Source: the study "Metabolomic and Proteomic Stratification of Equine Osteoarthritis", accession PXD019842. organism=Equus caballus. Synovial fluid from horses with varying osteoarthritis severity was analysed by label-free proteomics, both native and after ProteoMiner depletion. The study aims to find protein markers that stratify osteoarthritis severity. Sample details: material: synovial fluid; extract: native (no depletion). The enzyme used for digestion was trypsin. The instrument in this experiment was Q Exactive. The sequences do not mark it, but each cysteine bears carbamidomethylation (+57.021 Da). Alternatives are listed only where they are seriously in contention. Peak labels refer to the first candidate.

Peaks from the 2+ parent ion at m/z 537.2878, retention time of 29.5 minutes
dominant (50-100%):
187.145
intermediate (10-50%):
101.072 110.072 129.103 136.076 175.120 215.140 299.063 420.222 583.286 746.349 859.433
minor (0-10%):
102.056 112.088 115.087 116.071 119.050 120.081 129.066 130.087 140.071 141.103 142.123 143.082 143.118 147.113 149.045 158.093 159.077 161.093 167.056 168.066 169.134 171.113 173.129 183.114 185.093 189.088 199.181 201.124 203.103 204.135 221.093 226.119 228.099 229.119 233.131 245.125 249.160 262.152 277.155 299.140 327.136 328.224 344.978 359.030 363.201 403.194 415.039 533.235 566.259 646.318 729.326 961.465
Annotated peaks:
112.088: imm(R-NH3)
136.076: imm(Y)
158.093: y1-NH3
159.077: int. GT
175.120: y1
187.145: a2
215.140: b2
249.160: int. LY-CO
277.155: int. LY
328.224: b3
566.259: y5-NH3
583.286: y5
729.326: y6-NH3
746.349: y6
859.433: y7
Proposed peptide: TLLYEVGTR with a sodium ion in place of a proton (+21.982 Da); the site is not settled
Confidence: 0.90
Alternatives: none